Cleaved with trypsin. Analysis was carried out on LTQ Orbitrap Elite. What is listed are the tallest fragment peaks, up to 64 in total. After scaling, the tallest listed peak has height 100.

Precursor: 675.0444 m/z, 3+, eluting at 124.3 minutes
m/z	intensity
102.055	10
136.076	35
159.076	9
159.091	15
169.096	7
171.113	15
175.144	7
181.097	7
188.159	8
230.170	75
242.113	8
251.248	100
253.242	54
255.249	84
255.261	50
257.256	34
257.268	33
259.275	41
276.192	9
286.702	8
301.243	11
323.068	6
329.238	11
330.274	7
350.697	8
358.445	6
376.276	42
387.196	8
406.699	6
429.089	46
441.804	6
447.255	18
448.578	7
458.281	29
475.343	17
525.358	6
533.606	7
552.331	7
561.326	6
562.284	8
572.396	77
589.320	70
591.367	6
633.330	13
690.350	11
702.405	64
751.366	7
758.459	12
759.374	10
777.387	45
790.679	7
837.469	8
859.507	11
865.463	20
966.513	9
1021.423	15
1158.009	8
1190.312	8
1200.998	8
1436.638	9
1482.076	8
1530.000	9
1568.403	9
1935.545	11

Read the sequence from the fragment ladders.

The precursor sits at m/z 675.0444 with charge 3+, so the neutral mass is 2022.111 Da.

y ladder from the C-terminus, baseline water + proton = 19.018:
y1 376.276: +357.258 = K(+229.16)
y2 475.343: +99.067 = V
y3 572.396: +97.053 = P
y? 758.459: +186.063 = a gap that fits W, or A + D, or E + G (order open)
y? 859.507: +101.048 = T
The last y ion falls 1163.61 short of MH+, which corresponds to a gap, left open

b series, N-terminal end first, starting from the mass of a proton (1.007):
b1 329.238: +328.231 = V with the terminal +229.16
b2 458.281: +129.043 = E
b3 589.320: +131.039 = M
b4 702.405: +113.085 = L/I
b5 865.463: +163.058 = Y
b6 966.513: +101.050 = T

b 966.513 plus y 859.507 differs from the neutral mass plus two protons by 198.11 = a gap that fits P + T (order open)

Reading, N- to C-terminus: (+229.16)-VEMLYT<198.11>T<186.063>PVK(+229.16) (unresolved stretches are given as masses). Leu and Ile weigh the same, so both are written L.

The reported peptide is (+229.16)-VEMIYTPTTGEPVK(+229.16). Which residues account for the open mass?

Gap 198.11 -> PT (198.100)
Gap 186.063 -> GE (186.064)
The whole peptide comes to 2022.111 Da, against 2022.111 measured.

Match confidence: almost certain
Annotated peaks: y1 (376.276); y2 (475.343); y3 (572.396); y3 2+ (286.702); y5 (758.459); y6 (859.507); b1 (329.238); b2 (458.281); b3 (589.320); b4 (702.405); b5 (865.463); b6 (966.513); a1 (301.243); a3 (561.326); a5 (837.469); E immonium (102.055); Y immonium (136.076); whole tag (230.170)